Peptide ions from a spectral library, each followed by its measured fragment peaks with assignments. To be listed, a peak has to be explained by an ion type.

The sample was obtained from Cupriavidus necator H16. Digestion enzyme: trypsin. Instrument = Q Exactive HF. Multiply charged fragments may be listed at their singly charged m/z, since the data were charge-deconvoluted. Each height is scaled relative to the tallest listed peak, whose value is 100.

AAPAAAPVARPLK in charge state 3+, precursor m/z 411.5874
(115.087 100) a2
(129.102 38) y1-H2O
(130.086 26) y1-NH3
(143.082 91) b2
(147.113 31) y1
(240.134 69) b3
(283.176 20) a4
(311.172 27) b4
(567.360 10) y5-NH3
(584.388 46) y5
(683.449 16) y6
(780.503 44) y7
(922.578 12) y9
Reliability: high, 99%

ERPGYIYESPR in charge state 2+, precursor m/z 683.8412
(102.055 13) a1
(112.087 21) R-NH3 immonium
(136.076 34) Y immonium
(155.081 14) int. PG
(158.092 12) y1-NH3
(175.120 36) y1
(255.145 39) y2-NH3
(269.125 100) b2-NH3
(272.171 16) y2
(286.151 55) b2
(318.144 20) int. PGY
(342.176 11) y3-NH3
(359.202 41) y3
(651.304 11) y5
(927.454 13) y7
(984.475 11) y8
(1008.473 15) b8
(1081.529 83) y9
(1366.672 66) precursor
Reliability: high, 99%

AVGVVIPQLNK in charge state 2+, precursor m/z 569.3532
(101.072 3) Q immonium
(129.102 53) y1-H2O
(130.086 3) y1-NH3
(143.118 100) a2
(147.113 5) y1
(157.098 9) int. VG
(171.113 48) b2
(171.149 3) int. VV-CO
(183.149 2) int. IP-CO
(185.165 8) int. VI-CO
(198.124 2) int. PQ-CO
(199.144 2) int. VV
(211.145 5) int. IP
(213.160 4) int. VI
(226.119 30) int. PQ
(228.134 46) b3
(244.130 2) y2-NH3
(256.166 23) int. VGV
(261.155 9) y2
(299.208 20) a4
(327.203 16) b4
(339.205 20) int. IPQ
(374.240 15) y3
(453.246 5) int. PQLN
(484.287 2) y4-H2O
(485.267 2) y4-NH3
(502.300 2) y4
(582.324 4) y5-NH3
(599.352 72) y5
(712.437 13) y6
(811.509 15) y7
(967.597 13) y9
Reliability: high, 99%

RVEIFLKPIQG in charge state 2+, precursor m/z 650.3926
(101.072 11) Q immonium
(112.087 4) R-NH3 immonium
(120.081 10) F immonium
(129.113 4) a1
(183.149 88) int. PI-CO
(186.088 49) y2-H2O
(187.072 44) y2-NH3
(204.098 65) y2
(211.143 25) int. PI
(242.150 6) int. IQ
(317.182 4) y3
(339.203 12) int. PIQ
(339.242 6) int. LKP
(368.194 4) b3-NH3
(385.220 10) b3
(397.212 4) y4-NH3
(414.235 28) y4
(498.305 7) b4
(542.330 5) y5
(617.382 6) a5
(645.372 21) b5
(730.460 9) a6
(758.457 43) b6
(869.528 11) b7-NH3
(886.552 100) b7
(1096.684 4) b9
Reliability: high, 99%

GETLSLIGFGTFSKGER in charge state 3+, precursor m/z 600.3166
(102.056 26) E immonium
(120.081 83) F immonium
(143.118 10) int. IG-CO
(159.077 83) a2
(171.112 8) int. IG
(173.129 69) int. LS-CO
(175.119 24) y1
(177.102 24) int. GF-CO
(186.124 8) int. KG
(187.071 100) b2
(187.144 77) int. TL-CO
(201.123 52) int. LS
(205.096 9) int. GF
(215.139 20) int. TL
(270.109 49) b3-H2O
(284.162 12) int. TLS-H2O
(288.119 30) b3
(296.197 18) int. LSL-H2O
(302.172 15) int. TLS
(314.207 7) int. LSL
(361.184 17) y3
(489.283 9) y4
(543.267 9) y10 2+
(576.310 14) y5
(723.374 21) y6
(881.447 51) y8
(1028.516 12) y9
(1085.542 88) y10
(1198.617 11) y11
Reliability: high, 99%

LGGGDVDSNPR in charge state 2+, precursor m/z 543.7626
(115.051 25) int. GG
(143.118 45) a2
(171.113 85) b2
(175.119 25) y1
(255.146 28) y2-NH3
(287.100 32) int. GGGD
(473.246 52) y4
(588.275 58) y5
(687.347 44) y6
(916.406 31) y9
(973.425 100) y10
Reliability: high, 99%